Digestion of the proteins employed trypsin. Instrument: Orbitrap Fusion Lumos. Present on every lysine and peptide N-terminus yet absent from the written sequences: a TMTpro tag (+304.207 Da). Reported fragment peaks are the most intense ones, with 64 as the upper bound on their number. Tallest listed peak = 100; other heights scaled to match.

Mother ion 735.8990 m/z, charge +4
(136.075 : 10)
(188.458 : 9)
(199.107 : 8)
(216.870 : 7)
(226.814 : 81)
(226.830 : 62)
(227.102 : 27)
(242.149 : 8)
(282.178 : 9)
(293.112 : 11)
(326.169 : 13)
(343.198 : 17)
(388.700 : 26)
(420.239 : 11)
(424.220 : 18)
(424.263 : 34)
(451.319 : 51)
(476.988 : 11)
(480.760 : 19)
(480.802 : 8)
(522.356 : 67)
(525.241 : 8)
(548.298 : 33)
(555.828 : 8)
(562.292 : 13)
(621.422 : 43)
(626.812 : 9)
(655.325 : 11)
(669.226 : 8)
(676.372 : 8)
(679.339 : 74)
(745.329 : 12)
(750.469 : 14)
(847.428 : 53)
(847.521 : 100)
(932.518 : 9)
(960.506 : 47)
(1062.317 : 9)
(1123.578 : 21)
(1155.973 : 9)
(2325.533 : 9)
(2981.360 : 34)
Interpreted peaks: immonium Y at 136.075, int(PE-CO) at 199.107, int(PE) at 227.102, int(GAL) at 242.149, int(PAL) at 282.178, int(YE) at 293.112, int(PEV) at 326.169, int(ITGA) at 343.198, b1 at 420.239, y5++ at 424.263, y1 at 451.319, y6++ at 480.802, y2 at 522.356, b2 at 548.298, y3 at 621.422, b3 at 679.339, y4 at 750.469, b5 at 847.428, y5 at 847.521, a6 at 932.518, b6 at 960.506, b7 at 1123.578
What it could be:
1) DQMPALYEGSEITGALLPEVAK 0.99
Modifications: only the fixed ones
Elemental formula: C119[13C]14H216N26[15N]4O41S
Error: -4.8 ppm
Share of listed intensity explained: 64%
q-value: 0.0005
Observed mass: 2939.567 Da
Order not shown by the fragments: P4-A5, E8-L16